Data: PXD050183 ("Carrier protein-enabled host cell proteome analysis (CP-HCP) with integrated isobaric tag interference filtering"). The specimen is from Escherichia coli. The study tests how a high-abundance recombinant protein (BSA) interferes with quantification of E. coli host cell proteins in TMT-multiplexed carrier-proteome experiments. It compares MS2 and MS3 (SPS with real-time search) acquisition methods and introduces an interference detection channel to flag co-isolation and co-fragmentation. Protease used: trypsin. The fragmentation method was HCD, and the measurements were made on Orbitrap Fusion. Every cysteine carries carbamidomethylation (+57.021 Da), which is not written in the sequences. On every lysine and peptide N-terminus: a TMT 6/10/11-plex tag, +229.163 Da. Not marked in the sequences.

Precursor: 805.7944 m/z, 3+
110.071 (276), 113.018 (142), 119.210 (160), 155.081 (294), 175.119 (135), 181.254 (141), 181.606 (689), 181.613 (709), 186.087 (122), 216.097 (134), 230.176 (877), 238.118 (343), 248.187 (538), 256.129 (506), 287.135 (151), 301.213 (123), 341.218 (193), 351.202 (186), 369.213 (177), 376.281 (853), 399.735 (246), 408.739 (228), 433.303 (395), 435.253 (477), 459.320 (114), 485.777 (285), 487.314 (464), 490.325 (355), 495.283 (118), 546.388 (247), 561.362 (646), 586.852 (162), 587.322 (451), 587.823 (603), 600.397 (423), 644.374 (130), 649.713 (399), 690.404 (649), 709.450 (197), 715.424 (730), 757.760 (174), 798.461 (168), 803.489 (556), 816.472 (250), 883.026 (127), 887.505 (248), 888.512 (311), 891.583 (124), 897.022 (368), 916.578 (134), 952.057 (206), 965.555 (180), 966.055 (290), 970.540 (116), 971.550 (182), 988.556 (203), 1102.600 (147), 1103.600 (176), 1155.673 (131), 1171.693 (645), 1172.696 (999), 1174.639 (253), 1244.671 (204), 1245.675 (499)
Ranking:
#1 ASVIDTATNAAPGTILEANK - almost certain
Modifications: only the fixed ones
Elemental formula: C99[13C]8H181N25[15N]2O35
Calculated mass: 2414.3422 Da
Error: +7.9 ppm
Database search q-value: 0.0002
Source protein: Methionyl-tRNA formyltransferase (fmt, Q8X8F1)
Organism: Escherichia coli
Neutral mass: 2414.361 Da
Order not shown by the fragments: S2-V3, P12-T14
Fragment matches: 238.118 is PGT-H2O internal, 256.129 is PGT internal, 287.135 is ATN internal, 301.213 is b1, 376.281 is y1, 459.320 is a3, 487.314 is b3, 490.325 is y2, 561.362 is y3, 600.397 is b4, 690.404 is y4, 715.424 is b5, 798.461 is b6-H2O, 803.489 is y5, 816.472 is b6, 887.505 is b7, 916.578 is y6, 970.540 is b8-H2O, 988.556 is b8, 1102.600 is b9, 1103.600 is b9+i, 1171.693 is y9, 1244.671 is b11